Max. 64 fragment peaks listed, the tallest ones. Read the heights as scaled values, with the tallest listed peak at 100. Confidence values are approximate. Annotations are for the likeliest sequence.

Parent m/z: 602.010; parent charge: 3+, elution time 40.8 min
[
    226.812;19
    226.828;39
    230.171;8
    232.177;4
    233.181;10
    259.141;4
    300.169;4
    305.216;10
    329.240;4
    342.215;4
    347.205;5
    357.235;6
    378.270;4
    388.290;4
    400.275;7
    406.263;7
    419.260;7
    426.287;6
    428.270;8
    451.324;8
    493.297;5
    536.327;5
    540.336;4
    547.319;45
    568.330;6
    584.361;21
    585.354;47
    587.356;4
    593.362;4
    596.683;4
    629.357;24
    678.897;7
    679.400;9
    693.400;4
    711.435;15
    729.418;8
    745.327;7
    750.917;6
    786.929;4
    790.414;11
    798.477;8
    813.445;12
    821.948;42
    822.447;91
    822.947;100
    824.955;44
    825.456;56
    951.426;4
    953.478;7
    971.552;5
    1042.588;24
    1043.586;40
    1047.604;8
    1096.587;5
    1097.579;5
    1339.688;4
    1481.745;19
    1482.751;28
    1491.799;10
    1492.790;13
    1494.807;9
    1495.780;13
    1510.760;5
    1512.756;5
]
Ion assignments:
347.205	y3 +ATR
547.319	y5 +VT
790.414	y8 +GAD
953.478	y9 +Y
693.400	y10^2 +K[+304.2071]
419.260	b1 +[+304.2071]-N
426.287	b2^2 +K[+304.2071]
536.327	b4^2 +YG
629.357	b6^2 +AD
678.897	b7^2 +V
729.418	b8^2 +T
259.141	y2-17
305.216	tag ion
679.400	b7^2 13C
Peptide call: [+304.2071]-NK[+304.2071]YGADVTATR (prob. 0.90)
Elemental formula: C66[13C]14H132N18[15N]4O24
Monoisotopic mass: 1803.0136 Da
Backbone bonds with an ion: 7 of 10
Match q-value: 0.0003
Source protein: TonB-dependent receptor (Bd1572, Q6MMQ4)
Species: Bdellovibrio bacteriovorus
Measured neutral mass: 1803.008 Da
Residues the ladder does not order: A5-D6, A9-R11

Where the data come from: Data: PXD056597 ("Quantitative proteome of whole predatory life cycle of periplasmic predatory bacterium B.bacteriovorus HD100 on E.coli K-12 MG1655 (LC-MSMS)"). In terms of species, the sample is from Bdellovibrio bacteriovorus HD100. Digest: trypsin. MS used: Orbitrap Fusion Lumos.